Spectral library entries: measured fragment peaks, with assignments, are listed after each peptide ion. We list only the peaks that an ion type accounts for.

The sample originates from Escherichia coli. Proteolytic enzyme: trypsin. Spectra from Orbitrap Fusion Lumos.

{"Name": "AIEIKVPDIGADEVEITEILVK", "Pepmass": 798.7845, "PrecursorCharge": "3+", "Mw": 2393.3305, "msms": [[157.134, 100, "a2+"], [944.566, 96, "y8+"], [244.093, 90, "int. GAD"], [357.177, 70, "int. DIGA"], [185.128, 70, "b2+"], [314.171, 60, "b3+"], [815.523, 56, "y7+"], [654.420, 56, "b6+"], [702.439, 46, "y6+"], [1043.636, 45, "y9+"], [359.265, 38, "y3+"], [344.182, 37, "int. EIT"], [676.362, 37, "b13++"], [457.266, 32, "int. ITEI"], [569.257, 32, "int. PDIGAD"], [427.255, 28, "b4+"], [326.171, 25, "int. PDI"], [472.349, 25, "y4+"], [383.192, 24, "int. PDIG"], [555.351, 21, "b5+"], [344.145, 21, "int. DEV"], [866.498, 21, "b8+"], [246.181, 21, "y2+"]]}
Estimated confidence: confident, 99%